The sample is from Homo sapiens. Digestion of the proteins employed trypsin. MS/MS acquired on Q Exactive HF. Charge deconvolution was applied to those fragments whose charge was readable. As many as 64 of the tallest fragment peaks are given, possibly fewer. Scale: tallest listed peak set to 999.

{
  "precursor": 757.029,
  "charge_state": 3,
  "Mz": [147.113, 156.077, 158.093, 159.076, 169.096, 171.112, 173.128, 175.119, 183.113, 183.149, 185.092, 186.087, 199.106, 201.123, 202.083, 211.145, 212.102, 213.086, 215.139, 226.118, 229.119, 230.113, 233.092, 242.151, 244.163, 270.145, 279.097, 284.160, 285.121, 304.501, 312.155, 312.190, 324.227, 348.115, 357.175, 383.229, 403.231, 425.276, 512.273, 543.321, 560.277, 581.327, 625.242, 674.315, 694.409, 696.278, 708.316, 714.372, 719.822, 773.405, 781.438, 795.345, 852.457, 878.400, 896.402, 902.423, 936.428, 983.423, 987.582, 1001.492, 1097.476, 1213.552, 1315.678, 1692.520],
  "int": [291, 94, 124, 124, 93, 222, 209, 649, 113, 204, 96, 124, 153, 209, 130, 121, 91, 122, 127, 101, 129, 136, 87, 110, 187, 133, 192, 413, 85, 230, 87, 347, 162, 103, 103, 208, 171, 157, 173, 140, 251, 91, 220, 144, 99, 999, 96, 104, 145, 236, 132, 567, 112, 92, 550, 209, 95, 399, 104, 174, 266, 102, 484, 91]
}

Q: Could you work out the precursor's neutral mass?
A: 2268.065 Da = 3 × (m/z − 1.00728).

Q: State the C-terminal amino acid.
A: It is arginine (R).

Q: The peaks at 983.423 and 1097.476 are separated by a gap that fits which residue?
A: The spacing of 114.053 matches asparagine (N), whose residue mass is 114.043.

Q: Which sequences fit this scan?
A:
1. TPLLSSLSATSNNSTVAC(cys)IDR - probable

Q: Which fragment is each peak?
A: 696.28: y5 | 175.12: y1 | 795.35: y6 | 896.40: y7 | 983.42: y8 | 312.19: b3 | 1097.48: y9 | 171.11: a2 | 625.24: y4 | 201.12: internal-LS | 173.13: internal-LS-CO | 183.15: internal-PL-CO | 403.23: y3 | 324.23: internal-PLL | 425.28: b4 | 199.11: b2 | 781.44: b8-H2O | 202.08: internal-SN | 229.12: internal-ID | 159.08: internal-SA | 158.09: y1-NH3 | 211.15: internal-PL | 183.11: internal-LS-H2O | 694.41: b7-H2O | 878.40: y7-H2O | 581.33: b6-H2O

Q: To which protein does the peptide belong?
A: Epidermal growth factor receptor (EGFR, P00533), residues 1032 to 1052.

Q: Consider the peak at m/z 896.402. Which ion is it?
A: For m/z 896.402, the assignment is y7: the last 7 residues (TVACIDR), charge 1+.